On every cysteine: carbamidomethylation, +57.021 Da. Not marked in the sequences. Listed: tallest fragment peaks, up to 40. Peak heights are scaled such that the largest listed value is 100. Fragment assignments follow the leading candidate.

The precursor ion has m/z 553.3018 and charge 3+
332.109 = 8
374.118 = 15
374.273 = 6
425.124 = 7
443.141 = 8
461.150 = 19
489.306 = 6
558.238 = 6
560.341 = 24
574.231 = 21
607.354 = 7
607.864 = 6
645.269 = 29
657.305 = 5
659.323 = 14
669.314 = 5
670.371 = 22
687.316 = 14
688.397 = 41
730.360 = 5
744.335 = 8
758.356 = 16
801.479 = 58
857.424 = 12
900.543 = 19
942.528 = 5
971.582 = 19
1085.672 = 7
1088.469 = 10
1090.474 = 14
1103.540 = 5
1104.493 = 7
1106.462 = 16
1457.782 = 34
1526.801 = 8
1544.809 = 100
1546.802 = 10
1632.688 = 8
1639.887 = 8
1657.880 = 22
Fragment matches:
- int(SDE), 332.109
- int(DEE), 374.118
- y3, 374.273
- int(SDEE), 461.150
- y4, 489.306
- y5, 560.341
- b5, 574.231
- y11++, 607.354
- a6, 659.323
- b6-H2O, 669.314
- b6, 687.316
- y6, 688.397
- a7, 730.360
- b7, 758.356
- y7, 801.479
- b8, 857.424
- y8, 900.543
- y9, 971.582
- y13, 1457.782
- y14-H2O, 1526.801
- y14, 1544.809
Proposed peptides:
- LSDEEIAVLQADVKK [99%]
Calculated mass: 1656.8934 Da
Backbone bonds with an ion: 11 of 14
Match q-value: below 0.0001
Order not shown by the fragments: D3-E4, V13-K15

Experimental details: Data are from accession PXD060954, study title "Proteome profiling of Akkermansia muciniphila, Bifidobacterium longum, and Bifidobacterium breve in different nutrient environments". Sample species: Akkermansia muciniphila ATCC BAA-835. Sample conditions: strain: ATCC BAA-835; treatment: monoculture; medium: BHI base medium; material: cell pellet; time: 24 h. Protease used: trypsin. Run on timsTOF Pro.